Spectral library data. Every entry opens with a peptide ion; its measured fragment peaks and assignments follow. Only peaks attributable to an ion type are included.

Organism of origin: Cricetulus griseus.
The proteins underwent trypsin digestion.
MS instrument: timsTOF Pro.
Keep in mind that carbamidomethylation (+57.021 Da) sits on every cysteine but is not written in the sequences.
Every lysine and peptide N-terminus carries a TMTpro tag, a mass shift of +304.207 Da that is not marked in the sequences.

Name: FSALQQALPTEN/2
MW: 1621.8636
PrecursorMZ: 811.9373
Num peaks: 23
102.056 71 immonium E
244.095 107 y2-H2O+
262.106 45 y2+
310.138 110 internal PTE-H2O
328.150 83 internal PTE
363.151 72 y3+
442.195 120 y4-H2O+
443.177 82 y4-NH3+
460.203 749 y4+
539.317 69 b2+
573.284 184 y5+
582.348 69 a3+
592.334 50 b3-H2O+
610.349 516 b3+
695.438 67 a4+
723.432 905 b4+
851.491 758 b5+
951.554 65 a6+
979.552 597 b6+
1022.598 47 a7+
1033.564 55 b7-NH3+
1050.586 999 b7+
1163.673 472 b8+
P(correct): 0.99

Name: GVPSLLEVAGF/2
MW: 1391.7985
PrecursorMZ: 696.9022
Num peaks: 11
120.082 257 immonium F
201.123 49 internal SL
362.235 41 b1+
461.304 307 b2+
627.376 251 b4-H2O+
645.388 346 b4+
730.480 103 a5+
740.459 194 b5-H2O+
758.470 999 b5+
871.554 236 b6+
1000.598 234 b7+
P(correct): 0.99

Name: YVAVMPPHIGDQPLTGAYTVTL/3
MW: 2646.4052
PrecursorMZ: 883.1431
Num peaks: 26
104.055 61 immonium M
136.077 697 immonium Y
468.277 45 b1+
567.336 86 b2+
603.316 24 internal PLTGAY
638.380 110 b3+
737.444 177 b4+
825.429 24 y8+
868.489 204 b5+
982.531 49 b16-NH3++
1199.662 47 b8+
1250.149 21 b21-NH3++
1612.844 999 b12+
1709.891 69 b13+
1822.976 611 b14+
1906.004 84 b15-H2O+
1924.028 429 b15+
1963.035 87 b16-H2O+
1981.059 273 b16+
2024.102 29 a17+
2052.087 925 b17+
2215.151 282 b18+
2298.184 316 b19-H2O+
2316.209 280 b19+
2397.279 74 b20-H2O+
2415.265 84 b20+
P(correct): 0.99

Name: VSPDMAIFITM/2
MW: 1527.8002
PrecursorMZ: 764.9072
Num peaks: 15
120.082 408 immonium F
150.059 142 y1+
251.102 25 y2+
362.208 11 internal FIT
404.283 55 b1+
491.312 73 b2+
493.249 16 y4-H2O+
703.392 562 b4+
834.433 341 b5+
877.476 32 a6+
887.469 11 b6-H2O+
905.471 999 b6+
990.564 25 a7+
1018.557 308 b7+
1165.620 85 b8+
P(correct): 0.99

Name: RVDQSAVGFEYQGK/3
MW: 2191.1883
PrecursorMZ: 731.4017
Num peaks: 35
120.080 629 immonium F
136.076 609 immonium Y
305.213 34 whole tag
315.163 61 internal SAVG
445.755 24 b5++
451.319 45 y1+
472.763 33 b6-NH3++
508.340 401 y2+
619.367 229 y3-NH3+
636.397 255 y3+
675.411 214 b3+
786.448 48 b4-NH3+
799.460 225 y4+
910.492 26 y5-H2O+
928.508 172 y5+
933.542 94 a6+
944.508 64 b6-NH3+
961.530 217 b6+
1032.607 78 a7+
1060.604 164 b7+
1075.590 65 y6+
1100.609 27 b8-NH3+
1117.627 482 b8+
1132.594 23 y7+
1236.701 31 a9+
1247.672 38 b9-NH3+
1264.701 293 b9+
1365.749 21 a10+
1393.743 766 b10+
1556.801 125 b11+
1656.874 65 a12+
1667.844 31 b12-NH3+
1684.853 165 b12+
1741.879 38 b13+
2192.180 999 precursor+
P(correct): 0.99